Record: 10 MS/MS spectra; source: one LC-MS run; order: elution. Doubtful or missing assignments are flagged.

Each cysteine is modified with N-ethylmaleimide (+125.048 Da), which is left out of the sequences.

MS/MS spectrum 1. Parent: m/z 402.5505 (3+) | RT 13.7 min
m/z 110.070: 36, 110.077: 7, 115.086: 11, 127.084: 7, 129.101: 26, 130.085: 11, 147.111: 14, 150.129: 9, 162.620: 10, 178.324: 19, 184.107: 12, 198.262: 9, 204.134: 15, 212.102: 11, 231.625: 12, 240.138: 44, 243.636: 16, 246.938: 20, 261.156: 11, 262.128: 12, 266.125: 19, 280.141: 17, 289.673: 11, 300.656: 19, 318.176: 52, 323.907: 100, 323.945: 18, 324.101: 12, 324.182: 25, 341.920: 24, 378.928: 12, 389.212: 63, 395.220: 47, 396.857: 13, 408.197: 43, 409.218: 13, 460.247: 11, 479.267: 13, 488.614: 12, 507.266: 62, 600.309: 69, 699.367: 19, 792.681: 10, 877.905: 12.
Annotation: 110.070 -> immonium H, 115.086 -> a2, 129.101 -> y1-H2O, 130.085 -> y1-NH3, 147.111 -> y1, 204.134 -> y2, 212.102 -> internal GT[-18.0106]A, 261.156 -> y3, 262.128 -> b3-H2O, 266.125 -> internal HQ, 280.141 -> b3, 300.656 -> y8++, 318.176 -> y4, 389.212 -> y5, 408.197 -> b4, 409.218 -> b9++, 460.247 -> y6, 507.266 -> b5, 600.309 -> y8, 699.367 -> y9
Call: AAHQVVGT[-18.0106]AAGGGK
Confidence: 0.85
Could also be: something unlisted - 0.15
Molecular formula: C51H84N18O16; Calculated mass: 1204.6313 Da; Explained intensity: 53%; Bonds covered: 10 of 13; Observed mass: 1204.630 Da; Order not fixed by the main ion series: A1-H3, G7-T8

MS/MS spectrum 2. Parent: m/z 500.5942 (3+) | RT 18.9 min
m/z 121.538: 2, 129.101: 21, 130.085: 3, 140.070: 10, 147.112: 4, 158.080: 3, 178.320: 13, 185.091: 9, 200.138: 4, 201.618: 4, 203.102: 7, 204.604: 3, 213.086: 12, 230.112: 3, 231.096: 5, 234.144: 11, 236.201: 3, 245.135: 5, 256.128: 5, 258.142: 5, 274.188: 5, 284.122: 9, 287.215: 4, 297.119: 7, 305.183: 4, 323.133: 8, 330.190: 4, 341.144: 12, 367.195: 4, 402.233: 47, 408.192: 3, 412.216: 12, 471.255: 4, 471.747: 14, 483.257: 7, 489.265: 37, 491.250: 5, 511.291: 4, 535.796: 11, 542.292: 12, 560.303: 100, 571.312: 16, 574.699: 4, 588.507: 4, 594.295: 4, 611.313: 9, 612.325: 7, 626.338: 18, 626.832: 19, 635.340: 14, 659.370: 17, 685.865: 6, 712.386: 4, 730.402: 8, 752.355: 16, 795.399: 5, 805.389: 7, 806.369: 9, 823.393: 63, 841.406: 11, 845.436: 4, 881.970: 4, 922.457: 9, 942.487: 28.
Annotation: 129.101 -> y1-H2O, 130.085 -> y1-NH3, 147.112 -> y1, 185.091 -> internal SP, 200.138 -> internal AK, 201.618 -> y4++, 203.102 -> a2, 213.086 -> b2-H2O, 230.112 -> internal TQ, 231.096 -> b2, 234.144 -> y2, 245.135 -> y5++, 256.128 -> internal ASP, 258.142 -> internal VAS, 284.122 -> internal PDA, 305.183 -> y3, 330.190 -> y7++, 341.144 -> b3-H2O, 402.233 -> y4, 412.216 -> internal AKPD, 471.255 -> y5-H2O, 471.747 -> y10++, 489.265 -> y5, 535.796 -> y11++, 542.292 -> y6-H2O, 560.303 -> y6, 571.312 -> y12++, 626.338 -> y13-H2O++, 626.832 -> y13-NH3++, 635.340 -> y13++, 659.370 -> y7, 685.865 -> y14++, 730.402 -> y8, 752.355 -> b7-H2O, 823.393 -> b8-H2O, 841.406 -> b8, 845.436 -> y9, 922.457 -> b9-H2O, 942.487 -> y10
Call: ETQAKPDAVASPASK
Confidence: 0.99
Molecular formula: C63H106N18O24; Calculated mass: 1498.7627 Da; Explained intensity: 81%; Bonds covered: 14 of 14; Protein match: Uncharacterized protein (FGENESH: predicted gene_5.228, A0A0K3CE23); Protein's organism: Rhodotorula toruloides; Observed mass: 1498.761 Da; Order not fixed by the main ion series: none

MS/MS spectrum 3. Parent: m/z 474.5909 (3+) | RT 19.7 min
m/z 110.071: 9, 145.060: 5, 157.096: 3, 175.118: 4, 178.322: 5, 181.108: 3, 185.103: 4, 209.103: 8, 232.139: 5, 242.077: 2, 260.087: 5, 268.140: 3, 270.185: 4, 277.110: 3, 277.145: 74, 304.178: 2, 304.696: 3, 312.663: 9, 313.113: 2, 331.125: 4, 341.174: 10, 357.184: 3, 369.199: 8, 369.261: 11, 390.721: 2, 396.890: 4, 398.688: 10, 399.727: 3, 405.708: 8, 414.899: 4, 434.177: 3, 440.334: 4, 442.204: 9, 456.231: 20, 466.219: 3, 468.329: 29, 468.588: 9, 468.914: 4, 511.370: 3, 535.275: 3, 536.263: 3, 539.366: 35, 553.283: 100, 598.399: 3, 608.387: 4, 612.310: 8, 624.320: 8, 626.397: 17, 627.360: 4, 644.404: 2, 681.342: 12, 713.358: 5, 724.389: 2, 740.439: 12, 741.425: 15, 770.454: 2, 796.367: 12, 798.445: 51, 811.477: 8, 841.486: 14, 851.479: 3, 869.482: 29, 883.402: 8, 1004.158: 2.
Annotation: 110.071 -> immonium H, 175.118 -> y1, 185.103 -> y3++, 232.139 -> y2, 242.077 -> internal SDG-H2O, 260.087 -> internal SDG, 268.140 -> y5-H2O++, 270.185 -> b5++, 277.145 -> y5++, 304.696 -> b6-H2O++, 312.663 -> y6++, 331.125 -> internal ASDG, 341.174 -> y7++, 369.199 -> y3, 369.261 -> b3, 390.721 -> b8-H2O++, 398.688 -> y8++, 399.727 -> b8++, 440.334 -> a4, 442.204 -> y9++, 456.231 -> y4, 468.329 -> b4, 468.588 -> parent-H2O+++, 468.914 -> parent-NH3+++, 511.370 -> a5, 535.275 -> y5-H2O, 539.366 -> b5, 553.283 -> y5, 598.399 -> a6, 608.387 -> b6-H2O, 624.320 -> y6, 626.397 -> b6, 681.342 -> y7, 741.425 -> b7, 770.454 -> a8, 796.367 -> y8, 798.445 -> b8, 841.486 -> a9, 851.479 -> b9-H2O, 869.482 -> b9, 883.402 -> y9
Call: RVLVASDGAPSHGR
Confidence: 0.99
Molecular formula: C59H100N22O19; Calculated mass: 1420.7535 Da; Explained intensity: 85%; Bonds covered: 11 of 13; Observed mass: 1420.751 Da; Order not fixed by the main ion series: R1-L3

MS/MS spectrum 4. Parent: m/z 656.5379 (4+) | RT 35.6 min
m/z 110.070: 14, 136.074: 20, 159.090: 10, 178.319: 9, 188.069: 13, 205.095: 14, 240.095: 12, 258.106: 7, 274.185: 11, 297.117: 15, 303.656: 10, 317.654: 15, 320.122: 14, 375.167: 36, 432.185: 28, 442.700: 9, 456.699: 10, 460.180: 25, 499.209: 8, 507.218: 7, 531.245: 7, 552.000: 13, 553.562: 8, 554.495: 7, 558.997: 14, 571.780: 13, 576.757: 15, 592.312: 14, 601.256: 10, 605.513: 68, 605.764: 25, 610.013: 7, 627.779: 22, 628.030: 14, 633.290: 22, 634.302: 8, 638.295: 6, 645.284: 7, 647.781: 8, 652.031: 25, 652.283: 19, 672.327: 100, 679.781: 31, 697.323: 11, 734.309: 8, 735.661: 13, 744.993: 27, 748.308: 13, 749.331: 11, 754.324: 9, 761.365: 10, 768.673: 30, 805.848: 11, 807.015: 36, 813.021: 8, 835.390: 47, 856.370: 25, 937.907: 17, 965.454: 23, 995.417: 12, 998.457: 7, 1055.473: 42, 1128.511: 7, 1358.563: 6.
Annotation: 110.070 -> immonium H, 136.074 -> immonium Y, 159.090 -> immonium W, 205.095 -> y1, 317.654 -> b5++, 320.122 -> y2, 375.167 -> b6++, 456.699 -> b7++, 499.209 -> b12+++, 507.218 -> b8++, 553.562 -> b13+++, 627.779 -> y20++++, 628.030 -> y20++++ isotope, 633.290 -> y10++, 634.302 -> b5, 652.031 -> parent-H2O++++, 652.283 -> parent-NH3++++, 679.781 -> b11++, 744.993 -> b18+++, 748.308 -> b12++, 749.331 -> b6, 768.673 -> b19+++, 805.848 -> y13++, 807.015 -> b20+++, 856.370 -> y14++, 937.907 -> y15++, 965.454 -> y8, 995.417 -> y16++, 1128.511 -> y9, 1358.563 -> b11
Call: DQRPHDYTETDHYPRPSHADW
Confidence: 0.99
Molecular formula: C114H155N35O38; Calculated mass: 2622.1272 Da; Explained intensity: 46%; Bonds covered: 11 of 20; Observed mass: 2622.122 Da; Order not fixed by the main ion series: Q2-H5, E9-D11, P14-H18

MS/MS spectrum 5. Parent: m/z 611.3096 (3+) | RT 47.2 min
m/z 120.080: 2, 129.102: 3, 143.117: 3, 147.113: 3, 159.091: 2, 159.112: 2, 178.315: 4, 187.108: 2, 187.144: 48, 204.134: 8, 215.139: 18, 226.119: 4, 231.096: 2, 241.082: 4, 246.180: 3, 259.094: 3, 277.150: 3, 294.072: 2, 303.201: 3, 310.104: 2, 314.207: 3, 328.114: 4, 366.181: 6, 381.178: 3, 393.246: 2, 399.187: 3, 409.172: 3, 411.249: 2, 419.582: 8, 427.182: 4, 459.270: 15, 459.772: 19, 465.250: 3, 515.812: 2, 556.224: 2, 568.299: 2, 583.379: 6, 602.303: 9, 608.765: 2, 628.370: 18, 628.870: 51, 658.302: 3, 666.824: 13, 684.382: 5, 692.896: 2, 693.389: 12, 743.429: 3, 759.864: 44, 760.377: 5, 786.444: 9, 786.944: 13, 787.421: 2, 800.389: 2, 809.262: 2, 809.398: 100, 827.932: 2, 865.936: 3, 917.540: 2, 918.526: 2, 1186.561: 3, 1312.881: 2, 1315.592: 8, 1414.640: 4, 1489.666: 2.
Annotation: 129.102 -> y1-H2O, 147.113 -> y1, 159.091 -> immonium W, 187.108 -> y2-NH3, 187.144 -> a2, 204.134 -> y2, 215.139 -> b2, 303.201 -> y3, 314.207 -> b3, 602.303 -> y11++, 666.824 -> y12++, 759.864 -> y13++, 800.389 -> y14-H2O++, 809.398 -> y14++, 865.936 -> y15++, 1186.561 -> y11-NH3
Call: TIVWEGERDTVNEVGK
Confidence: 0.99
Molecular formula: C79H126N22O28; Calculated mass: 1830.9112 Da; Explained intensity: 50%; Bonds covered: 8 of 15; Observed mass: 1830.907 Da; Order not fixed by the main ion series: G6-E13

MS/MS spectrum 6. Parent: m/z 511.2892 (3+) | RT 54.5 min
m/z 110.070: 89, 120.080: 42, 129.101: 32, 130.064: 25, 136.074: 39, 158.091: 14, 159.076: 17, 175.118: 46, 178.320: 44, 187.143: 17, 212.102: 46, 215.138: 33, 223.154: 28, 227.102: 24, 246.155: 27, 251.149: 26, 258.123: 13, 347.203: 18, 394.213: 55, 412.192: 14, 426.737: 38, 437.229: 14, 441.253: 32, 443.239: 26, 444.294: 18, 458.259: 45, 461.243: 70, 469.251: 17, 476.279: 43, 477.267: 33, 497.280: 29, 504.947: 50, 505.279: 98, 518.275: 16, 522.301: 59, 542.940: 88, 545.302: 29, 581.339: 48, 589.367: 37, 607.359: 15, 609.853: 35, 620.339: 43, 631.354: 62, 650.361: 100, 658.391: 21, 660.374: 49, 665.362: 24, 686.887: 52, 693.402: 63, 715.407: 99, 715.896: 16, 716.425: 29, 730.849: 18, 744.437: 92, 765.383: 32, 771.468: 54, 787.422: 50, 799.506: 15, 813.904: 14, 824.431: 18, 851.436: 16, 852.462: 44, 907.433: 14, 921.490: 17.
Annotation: 110.070 -> immonium H, 120.080 -> immonium F, 136.074 -> immonium Y, 158.091 -> y1-NH3, 175.118 -> y1, 394.213 -> y6++, 441.253 -> b7++, 504.947 -> parent-H2O+++, 505.279 -> b8++, 518.275 -> b4, 522.301 -> y4, 631.354 -> b5, 650.361 -> y5, 744.437 -> b6, 787.422 -> y6
Call: RYPTILHQFSIR isolated at M+1
Confidence: 0.99
Molecular formula: C71H111N21O17; Calculated mass: 1529.8467 Da; Explained intensity: 35%; Bonds covered: 6 of 11; Observed mass: 1530.846 Da (M+1 peak); Order not fixed by the main ion series: R1-T4, F9-I11

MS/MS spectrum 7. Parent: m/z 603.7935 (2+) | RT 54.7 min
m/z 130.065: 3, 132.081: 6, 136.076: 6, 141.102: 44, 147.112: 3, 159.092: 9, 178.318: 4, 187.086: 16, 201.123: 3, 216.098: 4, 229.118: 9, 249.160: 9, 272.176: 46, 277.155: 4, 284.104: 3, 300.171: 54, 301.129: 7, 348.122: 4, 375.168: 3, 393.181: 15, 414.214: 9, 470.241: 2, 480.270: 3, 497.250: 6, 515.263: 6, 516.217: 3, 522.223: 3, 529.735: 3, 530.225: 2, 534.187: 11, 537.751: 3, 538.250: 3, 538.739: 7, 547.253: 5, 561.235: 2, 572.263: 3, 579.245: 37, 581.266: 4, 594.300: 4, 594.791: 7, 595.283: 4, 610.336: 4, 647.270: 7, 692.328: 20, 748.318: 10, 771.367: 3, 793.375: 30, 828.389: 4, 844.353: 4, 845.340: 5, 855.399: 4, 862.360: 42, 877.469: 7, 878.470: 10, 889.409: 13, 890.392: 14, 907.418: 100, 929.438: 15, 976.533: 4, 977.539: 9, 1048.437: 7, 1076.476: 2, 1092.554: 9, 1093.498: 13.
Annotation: 136.076 -> immonium Y, 147.112 -> y1, 201.123 -> y2-NH3, 249.160 -> a2, 277.155 -> b2, 537.751 -> y9-H2O++, 538.250 -> y9-NH3++, 561.235 -> y4, 594.300 -> parent-H2O++, 594.791 -> parent-NH3++, 771.367 -> y6, 828.389 -> y7, 929.438 -> y8
Call: LYTGPIDCAK isolated at M+1
Confidence: 0.30
Could also be: something unlisted - 0.70
Observed mass: 1205.572 Da (M+1 peak)

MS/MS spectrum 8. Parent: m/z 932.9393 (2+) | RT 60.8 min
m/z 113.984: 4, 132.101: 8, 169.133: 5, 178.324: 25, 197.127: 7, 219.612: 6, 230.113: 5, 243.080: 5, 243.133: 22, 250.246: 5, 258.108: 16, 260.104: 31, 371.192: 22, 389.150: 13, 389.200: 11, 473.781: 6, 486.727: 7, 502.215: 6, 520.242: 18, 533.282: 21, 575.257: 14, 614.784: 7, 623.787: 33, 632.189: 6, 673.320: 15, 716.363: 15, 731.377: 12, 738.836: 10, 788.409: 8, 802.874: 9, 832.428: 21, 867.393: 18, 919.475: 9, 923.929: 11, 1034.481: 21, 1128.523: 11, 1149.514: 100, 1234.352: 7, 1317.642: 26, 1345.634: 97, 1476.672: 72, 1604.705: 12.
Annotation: 132.101 -> y1, 169.133 -> internal PV-CO, 197.127 -> internal PV, 230.113 -> internal QE-CO, 243.133 -> y2-H2O, 258.108 -> internal QE, 260.104 -> internal MQ, 371.192 -> y3-H2O, 389.150 -> internal MQE, 389.200 -> y3, 502.215 -> internal PTTSD, 520.242 -> y4, 533.282 -> b4, 575.257 -> b10++, 614.784 -> b11-H2O++, 623.787 -> b11++, 673.320 -> b12++, 716.363 -> y6, 731.377 -> b6, 738.836 -> b13++, 802.874 -> b14++, 832.428 -> b7, 867.393 -> b15++, 923.929 -> parent-H2O++, 1034.481 -> b9, 1149.514 -> b10, 1317.642 -> a12, 1345.634 -> b12, 1476.672 -> b13
Call: VRYNPTTSDDPVMQEL
Confidence: 0.99
Molecular formula: C79H125N21O29S; Calculated mass: 1863.8673 Da; Explained intensity: 86%; Bonds covered: 10 of 15; Observed mass: 1863.864 Da; Order not fixed by the main ion series: V1-N4, P5-T6, S8-D9

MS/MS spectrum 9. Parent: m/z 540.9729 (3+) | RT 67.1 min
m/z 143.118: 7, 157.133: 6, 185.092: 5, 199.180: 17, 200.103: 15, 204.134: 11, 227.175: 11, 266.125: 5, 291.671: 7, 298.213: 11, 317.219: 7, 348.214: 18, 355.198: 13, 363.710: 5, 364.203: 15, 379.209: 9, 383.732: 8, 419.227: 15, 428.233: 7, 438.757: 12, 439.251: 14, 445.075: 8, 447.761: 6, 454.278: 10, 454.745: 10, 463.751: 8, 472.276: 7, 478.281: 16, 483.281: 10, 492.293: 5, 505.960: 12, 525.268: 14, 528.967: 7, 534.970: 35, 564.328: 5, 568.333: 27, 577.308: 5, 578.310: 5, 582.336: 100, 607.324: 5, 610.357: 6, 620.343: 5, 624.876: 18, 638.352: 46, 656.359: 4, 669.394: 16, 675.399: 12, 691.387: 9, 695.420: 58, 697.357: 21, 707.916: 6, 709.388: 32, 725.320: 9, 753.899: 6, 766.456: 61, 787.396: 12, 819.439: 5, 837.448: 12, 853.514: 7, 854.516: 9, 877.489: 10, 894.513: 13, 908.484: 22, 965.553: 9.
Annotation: 185.092 -> internal TT[-18.0106], 200.103 -> internal AQ, 204.134 -> y2, 266.125 -> internal GAH, 291.671 -> y6++, 317.219 -> y3, 348.214 -> y7++, 355.198 -> internal T[-18.0106]TIG, 379.209 -> internal LGAH, 383.732 -> y8++, 439.251 -> y9-NH3++, 447.761 -> y9++, 454.278 -> y4, 478.281 -> y15+++, 483.281 -> y10++, 525.268 -> b6-H2O, 534.970 -> parent-H2O+++, 568.333 -> y12++, 582.336 -> y6, 624.876 -> y13++, 638.352 -> b7-H2O, 656.359 -> b7, 675.399 -> y14++, 695.420 -> y7, 707.916 -> y15-H2O++, 709.388 -> b15++, 766.456 -> y8, 837.448 -> b9-H2O, 877.489 -> y9-NH3, 894.513 -> y9, 908.484 -> b10-H2O, 965.553 -> y10
Call: STT[-18.0106]TIGLAQALGAHLGK
Confidence: 0.35
Could also be: ST[-18.0106]TTIGLAQALGAHLGK - 0.35; S[-18.0106]TTTIGLAQALGAHLGK - 0.20; something unlisted - 0.10
Observed mass: 1619.897 Da

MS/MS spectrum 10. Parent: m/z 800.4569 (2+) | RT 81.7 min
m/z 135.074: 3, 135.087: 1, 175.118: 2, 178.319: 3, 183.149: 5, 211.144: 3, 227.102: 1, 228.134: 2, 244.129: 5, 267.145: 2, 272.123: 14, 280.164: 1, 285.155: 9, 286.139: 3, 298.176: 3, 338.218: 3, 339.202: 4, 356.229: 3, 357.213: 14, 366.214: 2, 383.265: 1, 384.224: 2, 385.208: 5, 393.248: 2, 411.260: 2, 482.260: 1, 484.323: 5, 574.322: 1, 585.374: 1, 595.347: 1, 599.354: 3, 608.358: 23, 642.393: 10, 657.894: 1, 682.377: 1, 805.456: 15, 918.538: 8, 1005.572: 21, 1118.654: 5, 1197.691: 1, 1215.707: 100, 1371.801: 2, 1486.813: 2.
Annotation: 175.118 -> y1, 183.149 -> internal PL-CO, 211.144 -> internal PL, 272.123 -> internal N[+0.9840]GV, 280.164 -> internal PLS-H2O, 286.139 -> b3, 298.176 -> internal PLS, 357.213 -> a4, 385.208 -> b4, 411.260 -> internal PLSL, 482.260 -> b5, 484.323 -> y4, 574.322 -> internal PLSLY, 585.374 -> y5, 595.347 -> b6, 599.354 -> y11-H2O++, 608.358 -> y11++, 642.393 -> y6, 657.894 -> y12++, 682.377 -> b7, 805.456 -> y7, 918.538 -> y8, 1005.572 -> y9, 1118.654 -> y10, 1197.691 -> y11-H2O, 1215.707 -> y11, 1371.801 -> y13, 1486.813 -> y14
Call: IN[+0.9840]GVPLSLYGTPVLR
Confidence: 0.95
Molecular formula: C74H122N18O21; Calculated mass: 1598.9032 Da; Explained intensity: 86%; Bonds covered: 12 of 14; Observed mass: 1598.899 Da; Order not fixed by the main ion series: P12-L14

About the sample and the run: Species listed for the study: Yarrowia lipolytica and Rhodotorula toruloides. Recorded for this sample: strain: IFO0880; material: cells; method: label-free data-dependent acquisition, Orbitrap Fusion Lumos. Protease used: trypsin. Method used for fragmentation: HCD.